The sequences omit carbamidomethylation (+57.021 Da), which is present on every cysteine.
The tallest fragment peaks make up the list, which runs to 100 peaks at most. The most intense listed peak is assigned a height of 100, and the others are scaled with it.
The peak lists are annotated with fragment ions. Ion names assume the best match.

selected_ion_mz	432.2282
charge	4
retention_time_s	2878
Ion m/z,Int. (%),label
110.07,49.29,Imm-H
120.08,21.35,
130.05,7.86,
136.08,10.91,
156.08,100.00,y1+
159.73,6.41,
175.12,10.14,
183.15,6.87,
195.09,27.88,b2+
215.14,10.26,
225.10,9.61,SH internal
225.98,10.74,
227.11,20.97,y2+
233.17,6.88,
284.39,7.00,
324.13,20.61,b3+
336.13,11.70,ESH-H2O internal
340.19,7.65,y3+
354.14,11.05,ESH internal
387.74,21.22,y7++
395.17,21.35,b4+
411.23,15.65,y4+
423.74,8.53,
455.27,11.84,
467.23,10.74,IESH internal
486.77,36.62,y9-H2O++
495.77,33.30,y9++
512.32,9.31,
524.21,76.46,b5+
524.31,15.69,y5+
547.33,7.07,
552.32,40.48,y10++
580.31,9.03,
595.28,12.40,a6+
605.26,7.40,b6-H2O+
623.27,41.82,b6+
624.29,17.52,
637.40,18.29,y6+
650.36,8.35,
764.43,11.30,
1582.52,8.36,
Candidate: GHEAEVIESHILALAH - 99%
Modifications: none; Calculated mass: 1724.8846 Da; Precursor mass error: -0.5 ppm; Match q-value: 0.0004; Precursor neutral mass: 1724.884 Da; Cleavage: one end was not made by the enzyme; Order not shown by the fragments: G1-H2, E8-S9

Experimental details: Sample organism: Scophthalmus maximus. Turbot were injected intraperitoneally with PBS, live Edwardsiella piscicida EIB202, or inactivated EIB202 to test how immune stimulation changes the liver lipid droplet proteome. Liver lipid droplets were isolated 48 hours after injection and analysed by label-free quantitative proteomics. Protease: trypsin. Which instrument and fragmentation? Q Exactive HF and HCD.